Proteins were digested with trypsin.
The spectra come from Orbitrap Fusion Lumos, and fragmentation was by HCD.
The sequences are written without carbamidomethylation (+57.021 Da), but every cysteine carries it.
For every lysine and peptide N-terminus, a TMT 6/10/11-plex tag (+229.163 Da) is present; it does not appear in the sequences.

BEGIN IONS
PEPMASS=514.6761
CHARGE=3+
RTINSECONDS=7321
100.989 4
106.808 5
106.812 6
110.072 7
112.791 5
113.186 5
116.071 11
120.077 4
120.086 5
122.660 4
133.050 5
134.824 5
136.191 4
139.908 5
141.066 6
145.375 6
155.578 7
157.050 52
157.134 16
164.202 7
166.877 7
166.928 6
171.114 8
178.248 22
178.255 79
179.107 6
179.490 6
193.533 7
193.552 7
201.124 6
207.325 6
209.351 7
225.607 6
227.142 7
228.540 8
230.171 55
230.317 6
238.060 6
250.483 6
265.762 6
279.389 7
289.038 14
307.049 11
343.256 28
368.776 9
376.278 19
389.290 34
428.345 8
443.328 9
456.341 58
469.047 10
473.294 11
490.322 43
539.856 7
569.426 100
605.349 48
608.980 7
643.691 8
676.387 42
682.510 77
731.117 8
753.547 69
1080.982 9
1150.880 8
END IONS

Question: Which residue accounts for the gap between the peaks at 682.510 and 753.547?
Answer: The distance between the peaks is 71.037, which fits the residue mass of alanine (A), 71.037.

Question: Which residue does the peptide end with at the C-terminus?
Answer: Residue: lysine (K).

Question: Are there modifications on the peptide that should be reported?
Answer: None to report.

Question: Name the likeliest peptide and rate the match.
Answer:
* LLLLALADNK, probability 99%

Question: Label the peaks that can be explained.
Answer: y1 at 376.28, y2 at 490.32, y3 at 605.35, y4 at 676.39, b1 at 343.26, b2 at 456.34, b3 at 569.43, b4 at 682.51, b5 at 753.55, y2-NH3 at 473.29, a2 at 428.35, whole tag at 230.17

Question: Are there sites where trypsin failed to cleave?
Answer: It has none.

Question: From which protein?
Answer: GCN5-related N-acetyltransferase (Dhaf_2686, B8FWA0), residues 67 to 76.

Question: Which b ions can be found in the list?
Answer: b1, b2, b3, b4 and b5.

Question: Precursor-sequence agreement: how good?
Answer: The error is +6.9 ppm relative to the theoretical m/z of 514.6725.